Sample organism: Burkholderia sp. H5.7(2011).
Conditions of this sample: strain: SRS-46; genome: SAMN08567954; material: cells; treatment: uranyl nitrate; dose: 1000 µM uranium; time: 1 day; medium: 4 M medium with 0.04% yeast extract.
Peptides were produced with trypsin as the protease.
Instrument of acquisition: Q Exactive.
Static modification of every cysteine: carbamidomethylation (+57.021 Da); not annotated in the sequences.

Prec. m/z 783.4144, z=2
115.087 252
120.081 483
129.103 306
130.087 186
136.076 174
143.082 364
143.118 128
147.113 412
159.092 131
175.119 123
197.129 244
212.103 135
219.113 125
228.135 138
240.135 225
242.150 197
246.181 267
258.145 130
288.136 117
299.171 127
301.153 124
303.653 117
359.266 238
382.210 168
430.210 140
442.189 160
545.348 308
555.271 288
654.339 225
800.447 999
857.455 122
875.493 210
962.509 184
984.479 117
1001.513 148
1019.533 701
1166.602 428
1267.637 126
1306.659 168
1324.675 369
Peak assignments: y9 = 1019.533; imm F = 120.081; y10 = 1166.602; y1 = 147.113; y12 = 1324.675; b2 = 143.082; y4 = 545.348; y1-H2O = 129.103; y2 = 246.181; a2 = 115.087; y3 = 359.266; VGT-H2O internal = 240.135; b3 = 242.150; y1-NH3 = 130.087; y8 = 962.509; y12-H2O = 1306.659; b5-H2O = 382.210; y9-H2O = 1001.513; AVG internal = 228.135; imm W = 159.092; VGT internal = 258.145; b4 = 299.171
Interpretation: AAVGTFGSGW[Oxidation]AWLVK
ID confidence: 0.70
Measured neutral mass: 1564.814 Da